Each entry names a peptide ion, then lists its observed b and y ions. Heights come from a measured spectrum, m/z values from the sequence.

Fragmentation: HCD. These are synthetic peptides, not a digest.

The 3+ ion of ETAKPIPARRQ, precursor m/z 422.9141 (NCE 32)
231.098	20	b2
314.188	70	y5 2+
370.730	20	y6 2+
419.256	999	y7 2+
483.304	170	y8 2+
518.822	280	y9 2+
560.833	30	b10 2+
569.346	80	y10 2+
627.369	50	y5
837.505	20	y7

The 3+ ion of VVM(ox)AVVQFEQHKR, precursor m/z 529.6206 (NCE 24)
175.119	30	y1
199.144	210	b2
346.180	90	b3
417.217	50	b4
486.754	20	y7 2+
516.285	20	b5
536.288	110	y8 2+
585.823	120	y9 2+
621.341	400	y10 2+
694.859	999	y11 2+
744.393	120	y12 2+
844.442	20	y6
972.501	10	y7
1071.569	20	y8

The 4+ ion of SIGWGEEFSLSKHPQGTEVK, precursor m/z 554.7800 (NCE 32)
147.113	170	y1
201.123	430	b2
246.181	310	y2
258.145	80	b3
379.706	230	y7 2+
486.596	20	y13 3+
533.293	100	y5
555.799	260	y10 2+
591.632	220	y16 3+
612.341	50	y11 2+
630.288	30	b6
653.658	90	y17 3+
655.857	250	y12 2+
661.325	100	b12 2+
672.666	390	y18 3+
729.391	350	y13 2+
758.404	390	y7
793.912	350	y14 2+
858.434	160	y15 2+
886.944	999	y16 2+
895.463	170	y8
1023.558	30	y9
1110.590	40	y10
1223.674	30	y11

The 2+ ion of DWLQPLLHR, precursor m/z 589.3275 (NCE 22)
175.119	50	y1
302.114	679	b2
312.178	80	y2
318.203	20	y5 2+
382.232	50	y6 2+
415.198	350	b3
425.262	40	y3
438.774	240	y7 2+
531.814	170	y8 2+
538.346	20	y4
543.256	130	b4
635.399	999	y5
763.457	270	y6
866.477	20	b7
876.541	140	y7
1003.536	20	b8

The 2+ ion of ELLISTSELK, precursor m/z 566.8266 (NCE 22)
147.113	40	y1
243.134	290	b2
260.197	40	y2
356.218	240	b3
389.221	50	y7 2+
445.763	100	y8 2+
469.302	70	b4
476.271	70	y4
556.334	20	b5
577.319	140	y5
664.351	999	y6
777.435	440	y7
890.519	300	y8

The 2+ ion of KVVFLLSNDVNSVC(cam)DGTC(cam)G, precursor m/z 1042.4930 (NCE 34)
228.171	40	b2
236.070	999	y2
327.239	130	b3
337.118	160	y3
394.139	70	y4
474.307	110	b4
509.166	50	y5
587.392	290	b5
658.864	40	b12 2+
669.197	200	y6
700.476	270	b6
768.265	20	y7
787.508	70	b7
901.551	30	b8
1016.578	190	b9
1115.646	100	b10
1229.689	50	b11
1316.721	40	b12
1415.789	30	b13

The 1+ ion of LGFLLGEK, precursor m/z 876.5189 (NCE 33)
147.113	120	y1
171.113	40	b2
276.155	60	y2
318.181	999	b3
333.177	589	y3
431.265	390	b4
446.261	619	y4
544.349	60	b5
559.345	220	y5
601.371	40	b6
706.413	110	y6
730.413	50	b7
763.435	100	y7

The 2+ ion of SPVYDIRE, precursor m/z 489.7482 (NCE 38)
185.092	250	b2
284.160	60	b3
304.162	40	y2
417.246	999	y3
446.232	40	y7 2+
532.273	160	y4
695.336	480	y5
794.404	340	y6
891.457	30	y7

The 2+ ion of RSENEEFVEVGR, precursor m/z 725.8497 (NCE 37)
175.119	859	y1
232.140	240	y2
244.140	80	b2
331.209	999	y3
373.183	240	b3
446.693	60	b7 2+
460.251	180	y4
487.226	120	b4
496.228	30	b8 2+
559.320	150	y5
560.749	30	b9 2+
616.269	270	b5
706.388	450	y6
745.311	729	b6
835.431	320	y7
892.380	619	b7
964.473	260	y8
991.448	300	b8
1078.516	260	y9
1120.491	779	b9
1207.559	190	y10
1219.559	80	b10
1276.580	200	b11
1294.591	480	y11

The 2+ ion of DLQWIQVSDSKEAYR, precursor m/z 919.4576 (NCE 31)
175.119	110	y1
229.118	300	b2
338.182	40	y2
357.177	879	b3
409.219	130	y3
543.256	509	b4
591.791	30	y10 2+
648.333	100	y11 2+
656.340	170	b5
666.357	30	y5
741.373	180	y12 2+
753.389	350	y6
784.399	70	b6
805.402	80	y13 2+
868.416	160	y7
883.467	30	b7
955.448	779	y8
1054.516	589	y9
1182.575	999	y10
1295.659	679	y11
1481.738	310	y12

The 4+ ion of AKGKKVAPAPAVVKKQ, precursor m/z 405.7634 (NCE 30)
147.076	120	y1
200.139	20	b2
251.671	80	y4 2+
257.161	20	b3
260.841	20	b8 3+
275.171	260	y2
284.520	10	b9 3+
301.205	70	y5 2+
306.713	70	b6 2+
313.199	240	y9 3+
316.871	40	b10 3+
336.724	30	y6 2+
336.878	30	y10 3+
342.232	170	b7 2+
385.256	999	b4
390.758	90	b8 2+
403.266	250	y3
420.769	130	y8 2+
426.277	689	b9 2+
469.295	400	y9 2+
474.803	80	b10 2+
491.992	20	b15 3+
502.335	400	y4
504.814	170	y10 2+
510.322	310	b11 2+
513.351	110	b5
559.856	60	b12 2+
601.403	240	y5
612.419	40	b6
672.440	190	y6
673.438	80	b14 2+
683.456	80	b7
737.485	10	b15 2+
769.493	300	y7
780.509	20	b8
840.530	50	y8
851.546	60	b9